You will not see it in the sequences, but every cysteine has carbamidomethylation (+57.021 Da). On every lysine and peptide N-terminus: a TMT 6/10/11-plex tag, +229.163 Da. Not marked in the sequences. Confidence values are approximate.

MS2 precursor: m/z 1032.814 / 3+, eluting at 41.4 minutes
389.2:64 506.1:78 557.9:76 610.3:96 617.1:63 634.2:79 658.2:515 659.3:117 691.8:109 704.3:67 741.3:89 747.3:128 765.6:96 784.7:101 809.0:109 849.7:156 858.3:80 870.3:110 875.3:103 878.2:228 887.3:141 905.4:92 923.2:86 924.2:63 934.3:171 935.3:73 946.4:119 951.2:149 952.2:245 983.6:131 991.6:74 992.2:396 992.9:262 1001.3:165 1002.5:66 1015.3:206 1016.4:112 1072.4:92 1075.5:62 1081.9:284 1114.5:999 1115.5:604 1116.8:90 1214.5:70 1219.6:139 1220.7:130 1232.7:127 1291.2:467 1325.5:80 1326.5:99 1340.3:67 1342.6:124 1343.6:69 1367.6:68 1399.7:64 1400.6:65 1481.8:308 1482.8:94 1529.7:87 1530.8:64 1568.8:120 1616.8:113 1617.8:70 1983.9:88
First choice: T(+79.97)PPPPAMIPMGPAYNGYPGGYPGDVDR
Confidence in the match: 0.75
Measured neutral mass: 3095.420 Da
Fragment matches: 1114.5 (b8); 1115.5 (b8 13C); 658.2 (y6); 992.2 (y19 2+); 1081.9 (b18 2+); 878.2 (y17 2+ or y8); 934.3 (y18-H2O 2+); 1001.3 (b7); 849.7 (y16 2+); 951.2 (b16 2+); 1219.6 (b22-H3PO4 2+); 1342.6 (b10); 659.3 (y6 13C); 870.3 (b6); 784.7 (b13 2+); 765.6 (y14 2+); 1072.4 (b18-H2O 2+); 1529.7 (y14); 923.2 (b15 2+); 1325.5 (b10-NH3); 1002.5 (b7 13C); 1400.6 (b11 13C); 389.2 (y3); 1530.8 (y14 13C); 1399.7 (b11)

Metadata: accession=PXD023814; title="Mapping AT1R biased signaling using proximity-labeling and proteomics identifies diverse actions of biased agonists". The sample was obtained from Homo sapiens. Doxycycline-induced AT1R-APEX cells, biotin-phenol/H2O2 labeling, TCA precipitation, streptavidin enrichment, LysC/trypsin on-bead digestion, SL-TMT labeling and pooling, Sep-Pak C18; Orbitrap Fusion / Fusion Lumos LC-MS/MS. Protein digestion was performed with trypsin. The technique used to fragment the peptides was CID. Fragment masses are of low resolution, good to about 0.5 m/z.